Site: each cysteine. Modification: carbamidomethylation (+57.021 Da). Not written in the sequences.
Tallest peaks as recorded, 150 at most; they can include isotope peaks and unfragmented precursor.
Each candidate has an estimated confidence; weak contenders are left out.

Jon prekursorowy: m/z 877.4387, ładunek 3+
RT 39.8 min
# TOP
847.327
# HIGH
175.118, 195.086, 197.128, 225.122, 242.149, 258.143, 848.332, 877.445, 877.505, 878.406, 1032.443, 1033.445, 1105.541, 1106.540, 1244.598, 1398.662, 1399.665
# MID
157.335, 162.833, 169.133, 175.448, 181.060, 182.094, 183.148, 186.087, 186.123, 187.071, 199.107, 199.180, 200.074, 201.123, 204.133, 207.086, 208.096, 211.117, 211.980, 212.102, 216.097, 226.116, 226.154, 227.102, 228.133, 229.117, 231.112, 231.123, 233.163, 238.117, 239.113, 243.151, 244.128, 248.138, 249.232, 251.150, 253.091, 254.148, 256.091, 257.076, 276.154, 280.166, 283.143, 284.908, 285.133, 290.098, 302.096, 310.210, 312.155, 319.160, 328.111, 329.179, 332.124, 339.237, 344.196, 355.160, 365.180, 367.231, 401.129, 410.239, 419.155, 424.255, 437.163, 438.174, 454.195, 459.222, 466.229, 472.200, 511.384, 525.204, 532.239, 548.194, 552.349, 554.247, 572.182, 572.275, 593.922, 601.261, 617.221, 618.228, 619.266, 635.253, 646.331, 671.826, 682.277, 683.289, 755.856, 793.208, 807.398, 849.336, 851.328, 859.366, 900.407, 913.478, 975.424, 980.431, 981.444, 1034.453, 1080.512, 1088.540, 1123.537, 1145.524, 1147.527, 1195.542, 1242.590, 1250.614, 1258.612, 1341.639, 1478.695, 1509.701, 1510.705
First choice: IQSSDFSIIIQGPVLGKPDDEDEK [99%]
Modifications: none; Molecular formula: C115H184N28O42; Theoretical neutral mass: 2629.3123 Da; Mass error: -6.8 ppm; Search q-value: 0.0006; Species: Flavobacterium johnsoniae; Measured neutral mass: 2629.294 Da
Assigned peaks:
mz,ion
276.154,y2
635.253,y5
847.327,y7
975.424,y8
1032.443,y9
1145.524,y10
1244.598,y11
1341.639,y12
1398.662,y13
242.149,b2
329.179,b3
1242.590,b23^2+
258.143,y2-H2O
1509.701,y14-NH3
1250.614,y23-NH3^2+
225.122,b2-NH3
312.155,b3-NH3
877.445,prec^3+
254.148,internal GPV
290.098,internal SSD
310.210,internal PVL
328.111,internal PDD
367.231,internal GPVL
437.163,internal SSDF
572.182,internal PDDED
243.151,b2 iso1
848.332,y7 iso1
849.336,y7 iso2
1033.445,y9 iso1
1034.453,y9 iso2
1399.665,y13 iso1
1510.705,y14-NH3 iso1

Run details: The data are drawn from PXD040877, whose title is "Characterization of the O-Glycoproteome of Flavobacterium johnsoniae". Material from Flavobacterium johnsoniae UW101 was analysed. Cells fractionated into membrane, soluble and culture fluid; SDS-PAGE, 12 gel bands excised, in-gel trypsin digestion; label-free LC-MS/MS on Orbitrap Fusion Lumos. Proteolysis: trypsin. Run on Orbitrap Fusion Lumos.